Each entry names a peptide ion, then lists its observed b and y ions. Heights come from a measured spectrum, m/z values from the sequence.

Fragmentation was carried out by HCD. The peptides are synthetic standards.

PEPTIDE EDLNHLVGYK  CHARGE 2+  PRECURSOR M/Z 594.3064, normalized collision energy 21
147.113|24 = y1 / 245.077|20 = b2 / 358.161|10 = b3 / 367.198|50 = y3 / 415.730|8 = y7^2
466.266|24 = y4 / 472.204|10 = b4 / 472.272|100 = y8^2 / 529.785|29 = y9^2 / 579.350|20 = y5
609.263|11 = b5 / 716.409|39 = y6 / 722.347|21 = b6 / 821.415|38 = b7 / 830.452|33 = y7
878.437|8 = b8 / 943.536|12 = y8 / 1041.500|30 = b9

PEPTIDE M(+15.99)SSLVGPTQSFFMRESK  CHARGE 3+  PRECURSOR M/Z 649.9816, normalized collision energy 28
147.113|5 = y1 / 234.145|15 = y2 / 235.075|30 = b2 / 322.107|8 = b3 / 363.187|1 = y3
435.191|7 = b4 / 516.253|2 = y8^2 / 519.289|6 = y4 / 534.259|2 = b5 / 580.282|1 = y9^2
650.329|56 = y5 / 679.332|20 = y11^2 / 688.333|10 = b7 / 707.843|100 = y12^2 / 757.377|60 = y13^2
797.397|7 = y6 / 813.919|25 = y14^2 / 857.435|35 = y15^2 / 900.951|16 = y16^2 / 944.466|3 = y7
1031.498|10 = y8 / 1159.556|2 = y9 / 1414.678|2 = y12

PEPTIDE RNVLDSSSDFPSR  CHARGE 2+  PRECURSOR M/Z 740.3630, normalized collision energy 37
175.119|17 = y1 / 262.151|2 = y2 / 271.151|3 = b2 / 343.185|2 = b6^2 / 359.204|11 = y3
370.220|2 = b3 / 483.304|5 = b4 / 506.272|100 = y4 / 598.331|40 = b5 / 621.299|1 = y5
685.363|2 = b6 / 708.331|2 = y6 / 772.395|2 = b7 / 795.363|2 = y7 / 859.427|3 = b8
882.395|28 = y8 / 974.454|85 = b9 / 997.422|7 = y9 / 1110.506|7 = y10 / 1121.522|11 = b10
1209.575|5 = y11 / 1305.607|2 = b12 / 1323.618|6 = y12

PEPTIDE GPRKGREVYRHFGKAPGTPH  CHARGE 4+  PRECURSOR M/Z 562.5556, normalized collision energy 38
155.081|16 = b2 / 156.077|100 = y1 / 253.130|79 = y2 / 254.629|5 = y5^2 / 311.183|4 = b3
326.704|11 = b6^2 / 354.177|3 = y3 / 391.225|5 = b7^2 / 400.563|3 = b10^3 / 495.272|4 = b12^3
508.251|9 = y5 / 514.280|8 = b13^3 / 556.978|19 = b14^3 / 580.657|16 = b15^3 / 600.341|7 = b10^2
613.008|7 = b16^3 / 632.015|25 = b17^3 / 646.347|7 = y17^3 / 665.698|59 = b18^3 / 733.886|3 = y13^2
770.916|14 = b13^2 / 834.963|7 = b14^2 / 870.482|6 = b15^2

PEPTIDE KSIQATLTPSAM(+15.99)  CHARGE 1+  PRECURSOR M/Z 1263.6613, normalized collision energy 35
166.053|9 = y1 / 216.134|4 = b2 / 237.090|12 = y2 / 324.122|7 = y3 / 329.218|10 = b3
421.175|91 = y4 / 457.277|12 = b4 / 522.223|28 = y5 / 528.314|28 = b5 / 629.362|37 = b6
742.446|58 = b7 / 843.493|100 = b8 / 935.450|3 = y9 / 940.546|5 = b9 / 1027.578|4 = b10
1098.615|12 = b11

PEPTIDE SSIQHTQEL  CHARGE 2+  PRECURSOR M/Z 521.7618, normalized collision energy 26
132.102|59 = y1 / 175.071|44 = b2 / 261.145|21 = y2 / 288.155|6 = b3 / 378.188|3 = y6^2
389.203|5 = y3 / 391.693|17 = b7^2 / 416.214|4 = b4 / 434.730|27 = y7^2 / 456.215|61 = b8^2
478.246|3 = y8^2 / 490.251|10 = y4 / 553.273|16 = b5 / 627.310|28 = y5 / 654.321|21 = b6
755.368|44 = y6 / 782.379|78 = b7 / 868.452|53 = y7 / 911.422|100 = b8 / 955.484|8 = y8